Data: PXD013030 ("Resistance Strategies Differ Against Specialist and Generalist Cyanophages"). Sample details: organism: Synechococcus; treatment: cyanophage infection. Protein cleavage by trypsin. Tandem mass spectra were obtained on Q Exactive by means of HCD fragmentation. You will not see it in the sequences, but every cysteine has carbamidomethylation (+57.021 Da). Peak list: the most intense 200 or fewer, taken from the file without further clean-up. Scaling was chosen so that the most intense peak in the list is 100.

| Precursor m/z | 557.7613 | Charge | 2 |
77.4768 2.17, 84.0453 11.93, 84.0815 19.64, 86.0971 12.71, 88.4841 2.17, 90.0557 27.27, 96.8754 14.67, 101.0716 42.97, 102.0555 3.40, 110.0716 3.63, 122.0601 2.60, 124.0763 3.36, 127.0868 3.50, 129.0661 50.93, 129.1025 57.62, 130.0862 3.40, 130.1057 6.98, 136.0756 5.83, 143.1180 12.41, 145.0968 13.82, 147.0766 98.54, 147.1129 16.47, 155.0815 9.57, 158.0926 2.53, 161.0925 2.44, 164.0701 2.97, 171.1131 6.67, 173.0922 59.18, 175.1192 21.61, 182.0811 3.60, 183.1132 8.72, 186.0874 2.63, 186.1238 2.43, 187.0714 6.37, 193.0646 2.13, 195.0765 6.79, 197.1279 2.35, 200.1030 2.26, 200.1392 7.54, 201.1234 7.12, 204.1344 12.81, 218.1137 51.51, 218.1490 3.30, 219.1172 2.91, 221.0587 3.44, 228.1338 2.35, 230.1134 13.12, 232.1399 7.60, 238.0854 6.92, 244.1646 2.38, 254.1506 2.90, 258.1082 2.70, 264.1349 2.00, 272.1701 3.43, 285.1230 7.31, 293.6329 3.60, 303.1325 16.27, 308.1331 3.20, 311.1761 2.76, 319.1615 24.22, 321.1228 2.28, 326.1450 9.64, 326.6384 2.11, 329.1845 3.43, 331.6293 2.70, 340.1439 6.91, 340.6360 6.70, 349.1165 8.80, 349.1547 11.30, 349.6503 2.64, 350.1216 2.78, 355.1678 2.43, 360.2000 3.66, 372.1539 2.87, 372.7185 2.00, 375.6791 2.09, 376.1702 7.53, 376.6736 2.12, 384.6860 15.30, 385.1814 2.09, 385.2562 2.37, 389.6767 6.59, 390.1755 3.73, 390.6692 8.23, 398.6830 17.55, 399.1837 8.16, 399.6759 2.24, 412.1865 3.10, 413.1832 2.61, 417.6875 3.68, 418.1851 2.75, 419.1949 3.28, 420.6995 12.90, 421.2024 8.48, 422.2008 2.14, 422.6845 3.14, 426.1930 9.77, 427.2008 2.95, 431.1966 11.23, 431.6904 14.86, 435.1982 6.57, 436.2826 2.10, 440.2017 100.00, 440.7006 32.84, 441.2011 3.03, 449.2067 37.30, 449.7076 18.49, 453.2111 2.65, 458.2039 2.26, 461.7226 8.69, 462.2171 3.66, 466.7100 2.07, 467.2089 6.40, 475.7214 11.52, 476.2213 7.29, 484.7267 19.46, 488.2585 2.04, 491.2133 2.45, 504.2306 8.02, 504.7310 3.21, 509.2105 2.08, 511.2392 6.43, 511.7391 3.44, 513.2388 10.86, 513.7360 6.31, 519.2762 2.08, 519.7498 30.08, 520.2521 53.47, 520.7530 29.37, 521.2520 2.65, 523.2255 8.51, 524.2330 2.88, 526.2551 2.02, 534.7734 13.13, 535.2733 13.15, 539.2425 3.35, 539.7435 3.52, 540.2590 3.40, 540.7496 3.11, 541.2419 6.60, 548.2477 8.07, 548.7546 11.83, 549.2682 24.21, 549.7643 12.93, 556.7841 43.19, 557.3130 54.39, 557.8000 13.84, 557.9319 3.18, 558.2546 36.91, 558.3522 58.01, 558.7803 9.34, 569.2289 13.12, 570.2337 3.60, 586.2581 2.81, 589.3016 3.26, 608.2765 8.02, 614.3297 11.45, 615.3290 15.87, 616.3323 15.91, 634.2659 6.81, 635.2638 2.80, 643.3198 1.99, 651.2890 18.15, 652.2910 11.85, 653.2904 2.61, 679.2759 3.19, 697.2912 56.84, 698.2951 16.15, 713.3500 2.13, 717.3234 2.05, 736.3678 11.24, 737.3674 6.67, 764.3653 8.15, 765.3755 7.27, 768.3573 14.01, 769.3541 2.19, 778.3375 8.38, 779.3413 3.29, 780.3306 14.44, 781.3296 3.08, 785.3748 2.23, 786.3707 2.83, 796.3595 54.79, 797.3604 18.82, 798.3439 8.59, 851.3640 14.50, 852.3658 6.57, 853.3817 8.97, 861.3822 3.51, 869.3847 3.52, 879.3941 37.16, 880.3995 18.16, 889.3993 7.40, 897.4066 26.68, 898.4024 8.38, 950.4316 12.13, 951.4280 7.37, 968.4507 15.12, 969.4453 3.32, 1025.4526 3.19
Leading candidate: TSHGGEQVTAGA
Match confidence: 0.99
Chemical formula: C44H71N15O19
Theoretical neutral mass: 1113.5051 Da
Intensity explained: 48%
Cleavages seen: 7 of 11
Order not fixed by the main ion series: T1-H3, G4-E6
Fragment assignments:
84.0453,imm. E-H2O
90.0557,y1
101.0716,imm. Q
102.0555,imm. E
110.0716,imm. H
129.0661,y2-H2O
145.0968,internal-TA-CO
147.0766,y2
155.0815,internal-TA-H2O
161.0925,a2
173.0922,internal-TA
183.1132,internal-VT-H2O
187.0714,internal-GE
200.1030,y3-H2O
200.1392,internal-QV-CO
201.1234,internal-VT
218.1137,y3
219.1172,y3 iso1
228.1338,internal-QV
230.1134,internal-TAG
258.1082,internal-EQ
285.1230,b6^2
308.1331,b3-H2O
319.1615,y4
326.1450,b3
329.1845,internal-QVT
340.1439,b7-H2O^2
340.6360,b7-NH3^2
372.1539,internal-GGEQ
389.6767,b8-H2O^2
390.1755,b8-H2O^2 iso1
398.6830,b8^2
399.1837,b8^2 iso1
440.2017,b9-H2O^2
440.7006,b9-H2O^2 iso1
441.2011,b9-H2O^2 iso2
449.2067,b9^2
449.7076,b9^2 iso1
475.7214,b10-H2O^2
476.2213,b10-H2O^2 iso1
484.7267,b10^2
504.2306,b11-H2O^2
504.7310,b11-H2O^2 iso1
513.2388,b11^2
513.7360,b11^2 iso1
548.7546,precursor-H2O^2
569.2289,b6
570.2337,b6 iso1
679.2759,b7-H2O
697.2912,b7
698.2951,b7 iso1
796.3595,b8
797.3604,b8 iso1
879.3941,b9-H2O
880.3995,b9-H2O iso1
897.4066,b9
898.4024,b9 iso1
950.4316,b10-H2O
951.4280,b10-H2O iso1
968.4507,b10